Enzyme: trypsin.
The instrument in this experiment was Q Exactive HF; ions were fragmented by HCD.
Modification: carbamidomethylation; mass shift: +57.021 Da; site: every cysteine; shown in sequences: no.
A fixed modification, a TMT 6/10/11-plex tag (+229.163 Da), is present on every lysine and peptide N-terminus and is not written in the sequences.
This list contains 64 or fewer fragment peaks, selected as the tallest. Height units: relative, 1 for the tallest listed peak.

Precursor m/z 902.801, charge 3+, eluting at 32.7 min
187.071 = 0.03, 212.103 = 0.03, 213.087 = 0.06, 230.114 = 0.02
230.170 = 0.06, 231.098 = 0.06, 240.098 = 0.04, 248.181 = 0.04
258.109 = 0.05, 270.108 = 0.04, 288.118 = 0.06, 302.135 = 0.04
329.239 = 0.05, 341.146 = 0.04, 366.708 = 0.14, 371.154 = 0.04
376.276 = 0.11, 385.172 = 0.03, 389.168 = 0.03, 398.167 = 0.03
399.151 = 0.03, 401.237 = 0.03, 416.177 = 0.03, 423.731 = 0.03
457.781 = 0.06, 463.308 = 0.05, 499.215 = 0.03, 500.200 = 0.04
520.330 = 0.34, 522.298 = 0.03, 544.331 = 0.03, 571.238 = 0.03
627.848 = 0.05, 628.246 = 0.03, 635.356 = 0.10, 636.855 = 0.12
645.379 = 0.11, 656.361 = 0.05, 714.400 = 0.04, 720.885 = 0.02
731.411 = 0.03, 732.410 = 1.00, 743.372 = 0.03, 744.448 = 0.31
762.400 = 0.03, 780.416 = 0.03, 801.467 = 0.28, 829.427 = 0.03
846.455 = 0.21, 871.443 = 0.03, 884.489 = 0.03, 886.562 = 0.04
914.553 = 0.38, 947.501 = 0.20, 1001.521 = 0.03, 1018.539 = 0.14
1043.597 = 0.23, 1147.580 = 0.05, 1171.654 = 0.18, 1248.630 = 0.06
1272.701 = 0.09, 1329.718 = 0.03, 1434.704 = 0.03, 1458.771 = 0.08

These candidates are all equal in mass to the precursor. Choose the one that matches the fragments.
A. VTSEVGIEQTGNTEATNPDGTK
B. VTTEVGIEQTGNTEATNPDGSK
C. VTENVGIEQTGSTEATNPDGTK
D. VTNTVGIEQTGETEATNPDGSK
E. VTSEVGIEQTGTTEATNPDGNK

D
Matching the b and y ions to the spectrum gives 2 for A, 14 for B, 2 for C, 24 for D and 2 for E.

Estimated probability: 99%
Fragment assignments: 187.07 = internal-GE | 212.10 = internal-NP | 213.09 = internal-PD | 230.11 = internal-QT | 230.17 = tag ion | 231.10 = internal-ET | 240.10 = internal-EQ-H2O | 258.11 = internal-EQ | 270.11 = internal-PDG | 288.12 = internal-TGE | 302.14 = internal-TEA | 329.24 = b1 | 366.71 = y5^2+ | 376.28 = y1 | 389.17 = internal-TGET | 416.18 = internal-EQTG | 423.73 = y6^2+ | 463.31 = y2 | 520.33 = y3 | 544.33 = b3 | 635.36 = y4 | 645.38 = b4 | 714.40 = y5-H2O | 732.41 = y5 | 744.45 = b5 | 801.47 = b6 | 829.43 = y6-NH3 | 846.46 = y6 | 886.56 = a7 | 914.55 = b7 | 947.50 = y7 | 1001.52 = y8-NH3 | 1018.54 = y8 | 1043.60 = b8 | 1147.58 = y9 | 1171.65 = b9 | 1248.63 = y10 | 1272.70 = b10 | 1329.72 = b11 | 1434.70 = y12 | 1458.77 = b12